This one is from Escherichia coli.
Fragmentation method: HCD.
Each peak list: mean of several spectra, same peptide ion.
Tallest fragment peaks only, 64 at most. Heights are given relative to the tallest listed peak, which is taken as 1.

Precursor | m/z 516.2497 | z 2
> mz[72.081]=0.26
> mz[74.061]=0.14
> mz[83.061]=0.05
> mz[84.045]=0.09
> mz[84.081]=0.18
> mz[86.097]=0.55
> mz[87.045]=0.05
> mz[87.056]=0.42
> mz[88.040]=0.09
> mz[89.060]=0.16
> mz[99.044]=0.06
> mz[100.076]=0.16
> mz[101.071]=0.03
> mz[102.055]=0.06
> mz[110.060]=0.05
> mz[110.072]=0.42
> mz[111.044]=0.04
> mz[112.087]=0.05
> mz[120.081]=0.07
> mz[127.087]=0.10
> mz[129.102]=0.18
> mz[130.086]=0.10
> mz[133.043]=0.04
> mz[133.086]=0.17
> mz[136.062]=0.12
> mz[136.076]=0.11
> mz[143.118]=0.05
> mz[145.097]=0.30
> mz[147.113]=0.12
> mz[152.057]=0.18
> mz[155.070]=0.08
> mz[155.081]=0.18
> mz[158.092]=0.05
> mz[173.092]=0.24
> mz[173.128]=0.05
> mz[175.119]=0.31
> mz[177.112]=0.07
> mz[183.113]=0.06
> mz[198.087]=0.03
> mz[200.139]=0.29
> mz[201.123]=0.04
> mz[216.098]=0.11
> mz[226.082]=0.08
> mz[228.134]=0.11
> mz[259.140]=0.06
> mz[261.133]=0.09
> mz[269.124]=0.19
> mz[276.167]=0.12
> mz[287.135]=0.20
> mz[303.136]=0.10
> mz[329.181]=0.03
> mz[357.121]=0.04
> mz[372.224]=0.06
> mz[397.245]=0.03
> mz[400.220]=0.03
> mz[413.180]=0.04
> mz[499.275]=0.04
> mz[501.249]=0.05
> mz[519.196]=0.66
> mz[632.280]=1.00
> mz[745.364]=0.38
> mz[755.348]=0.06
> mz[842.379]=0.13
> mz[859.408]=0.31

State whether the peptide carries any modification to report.
Yes, namely phosphorylation on Y6.

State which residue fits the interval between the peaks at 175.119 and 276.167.
A gap of 101.048 fits threonine (T), residue mass 101.048.

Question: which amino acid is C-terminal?
Arginine, i.e. R.

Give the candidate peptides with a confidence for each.
* ATNLLY(ph)TR | confident, 99%

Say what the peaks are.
[(632.280, "y4"), (519.196, "y3"), (86.097, "imm(L/I)"), (87.056, "imm(N)"), (745.364, "y5"), (175.119, "y1"), (859.408, "y6"), (145.097, "a2"), (200.139, "internal NL-CO"), (173.092, "b2"), (287.135, "b3"), (269.124, "b3-H2O"), (155.081, "b2-H2O"), (74.061, "imm(T)"), (842.379, "y6-NH3"), (276.167, "y2"), (136.076, "imm(Y)"), (216.098, "internal TN"), (228.134, "internal NL"), (259.140, "a3"), (372.224, "a4"), (112.087, "imm(R-NH3)"), (158.092, "y1-NH3"), (357.121, "internal LY(ph)"), (198.087, "internal TN-H2O"), (400.220, "b4"), (329.181, "internal TNL")]